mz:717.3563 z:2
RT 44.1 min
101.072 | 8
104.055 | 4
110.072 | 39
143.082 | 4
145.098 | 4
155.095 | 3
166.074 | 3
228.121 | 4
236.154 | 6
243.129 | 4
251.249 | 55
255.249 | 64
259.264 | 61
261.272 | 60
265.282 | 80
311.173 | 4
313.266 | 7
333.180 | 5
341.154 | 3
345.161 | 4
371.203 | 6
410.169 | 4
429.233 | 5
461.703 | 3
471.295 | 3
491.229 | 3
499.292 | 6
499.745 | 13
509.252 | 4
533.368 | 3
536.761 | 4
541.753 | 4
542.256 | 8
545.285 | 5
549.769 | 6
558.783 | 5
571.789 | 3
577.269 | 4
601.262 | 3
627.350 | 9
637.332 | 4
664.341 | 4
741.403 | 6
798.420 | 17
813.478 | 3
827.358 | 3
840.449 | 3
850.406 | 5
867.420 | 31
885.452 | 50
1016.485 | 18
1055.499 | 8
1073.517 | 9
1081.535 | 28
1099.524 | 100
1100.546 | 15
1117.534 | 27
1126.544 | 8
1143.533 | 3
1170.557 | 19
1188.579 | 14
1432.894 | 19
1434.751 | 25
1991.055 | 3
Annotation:
101.072	imm(Q)
104.055	imm(M)
110.072	imm(H)
471.295	a2
499.292	b2
499.745	b7-H2O++
627.350	b3
741.403	b4
798.420	b5
885.452	b6
1016.485	b7
1099.524	b8-H2O
1117.534	b8
1170.557	b9-H2O
1188.579	b9
Sequence: (tmtpro)-GHQNGSMTAIN [confident]
Formula: C52[13C]7H97N17[15N]2O20S
Calculated mass: 1432.7054 Da
Precursor mass error: -5.1 ppm
Bond coverage: 8 of 10
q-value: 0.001
Order not fixed by the main ion series: G1-H2, I10-N11

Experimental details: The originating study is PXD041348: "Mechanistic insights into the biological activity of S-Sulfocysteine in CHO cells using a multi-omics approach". The origin of the sample is Cricetulus griseus. Sample conditions: run type: fraction series; strain: CHO-K1 GS; material: cells; extract: tryptic peptides, high pH reversed-phase fraction; fraction: fraction 2. Peptides were generated by digestion with trypsin. These spectra were measured on timsTOF Pro.